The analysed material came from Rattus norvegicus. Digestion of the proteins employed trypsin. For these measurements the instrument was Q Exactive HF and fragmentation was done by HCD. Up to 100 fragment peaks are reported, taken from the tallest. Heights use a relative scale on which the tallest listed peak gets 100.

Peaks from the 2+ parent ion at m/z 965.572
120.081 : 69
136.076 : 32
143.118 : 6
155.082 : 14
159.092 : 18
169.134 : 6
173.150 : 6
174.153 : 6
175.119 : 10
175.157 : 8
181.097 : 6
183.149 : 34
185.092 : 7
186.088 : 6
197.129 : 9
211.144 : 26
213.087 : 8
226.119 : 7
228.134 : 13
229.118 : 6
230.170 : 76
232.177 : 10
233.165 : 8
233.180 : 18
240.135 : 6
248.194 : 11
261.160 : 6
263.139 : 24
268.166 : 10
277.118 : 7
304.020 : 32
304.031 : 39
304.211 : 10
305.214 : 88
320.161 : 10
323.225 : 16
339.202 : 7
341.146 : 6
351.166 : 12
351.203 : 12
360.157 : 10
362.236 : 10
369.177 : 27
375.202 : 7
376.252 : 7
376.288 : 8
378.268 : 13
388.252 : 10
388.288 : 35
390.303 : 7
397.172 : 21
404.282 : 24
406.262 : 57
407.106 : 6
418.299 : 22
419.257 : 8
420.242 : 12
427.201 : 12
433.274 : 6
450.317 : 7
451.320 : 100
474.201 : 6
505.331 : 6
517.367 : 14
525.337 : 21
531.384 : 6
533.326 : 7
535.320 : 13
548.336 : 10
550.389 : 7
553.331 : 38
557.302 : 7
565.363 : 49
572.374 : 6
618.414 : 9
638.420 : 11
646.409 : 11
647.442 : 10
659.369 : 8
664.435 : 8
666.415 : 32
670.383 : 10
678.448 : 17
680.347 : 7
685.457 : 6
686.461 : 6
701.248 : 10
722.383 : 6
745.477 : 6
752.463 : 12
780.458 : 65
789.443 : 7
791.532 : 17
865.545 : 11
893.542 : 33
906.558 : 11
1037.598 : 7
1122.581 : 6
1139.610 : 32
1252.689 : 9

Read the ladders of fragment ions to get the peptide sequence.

The neutral mass of the precursor (m/z 965.572, 2+) is 1929.129 Da.

y series, C-terminal end first, starting from the mass of water plus a proton (19.018):
y1 451.320: +432.302 = K(+304.21)
y2 565.363: +114.043 = N
y3 678.448: +113.085 = L/I
y4 791.532: +113.084 = L/I
y5 906.558: +115.026 = D
y6 1037.598: +131.040 = M
From the last y ion to the whole peptide (MH+): 892.54 = an unread stretch

b ions in order from the N-terminus, measured from a proton (1.007):
b1 406.262: +405.255 = T with the terminal +304.21
b2 553.331: +147.069 = F
b3 666.415: +113.084 = L/I
b4 780.458: +114.043 = N
b5 893.542: +113.084 = L/I
b7 1139.610: +246.068 = a gap that could be D + M
b8 1252.689: +113.079 = L/I
Delta (MH+ - H2O - last b): 659.44 = an unread stretch

Result: (+304.21)-TFLNLMDLLNK(+304.21), 1929.125 Da (calculated). Telling L from I takes more than these masses.

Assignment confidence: 99%
Marked peaks:
120.081,immonium F
305.214,whole tag
360.157,LMD internal
375.202,FLN internal
378.268,a1
406.262,b1
451.320,y1
474.201,NLMD internal
525.337,a2
535.320,b2-H2O
548.336,y2-NH3
553.331,b2
565.363,y2
638.420,a3
666.415,b3
678.448,y3
752.463,a4
780.458,b4
791.532,y4
865.545,a5
893.542,b5
906.558,y5
1037.598,y6
1122.581,b7-NH3
1139.610,b7
1252.689,b8